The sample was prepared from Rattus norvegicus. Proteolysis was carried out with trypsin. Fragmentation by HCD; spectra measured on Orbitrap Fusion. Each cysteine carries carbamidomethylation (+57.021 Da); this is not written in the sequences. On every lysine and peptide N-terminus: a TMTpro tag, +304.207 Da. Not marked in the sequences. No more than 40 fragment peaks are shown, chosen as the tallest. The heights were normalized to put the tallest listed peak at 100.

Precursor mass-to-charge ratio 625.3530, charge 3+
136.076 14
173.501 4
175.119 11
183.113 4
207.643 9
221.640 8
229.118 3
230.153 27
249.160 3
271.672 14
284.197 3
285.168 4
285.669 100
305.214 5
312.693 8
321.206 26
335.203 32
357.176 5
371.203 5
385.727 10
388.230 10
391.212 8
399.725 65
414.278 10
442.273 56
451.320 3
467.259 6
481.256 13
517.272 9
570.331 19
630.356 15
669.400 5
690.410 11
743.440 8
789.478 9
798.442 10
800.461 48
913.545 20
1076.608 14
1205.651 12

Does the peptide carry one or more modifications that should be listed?
The answer is no.

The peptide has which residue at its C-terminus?
Arginine, i.e. R.

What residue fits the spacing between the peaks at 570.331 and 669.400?
The interval measures 99.069 and matches valine (V), residue mass 99.068.

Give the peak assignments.
175.119: y1 +R
388.230: y3 +NV
517.272: y4 +E
630.356: y5 +L
743.440: y6 +L
800.461: y7 +G
913.545: y8 +L
1076.608: y9 +Y
1205.651: y10 +E
442.273: b1 +H
221.640: b1++
570.331: b2 +Q
285.669: b2++
669.400: b3 +V
335.203: b3++
798.442: b4 +E
399.725: b4++
481.256: b5++ +Y
371.203: y3-NH3
391.212: b4-NH3++
414.278: a1
229.118: int VE
284.197: int LGL
357.176: int QVE
136.076: Y immonium
305.214: whole tag

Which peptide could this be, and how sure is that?
HQVEYLGLLENVR (prob. 99%)

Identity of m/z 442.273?
m/z 442.273 is due to b1, that is, the first residue (H), charge 1+.

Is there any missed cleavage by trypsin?
No missed cleavages.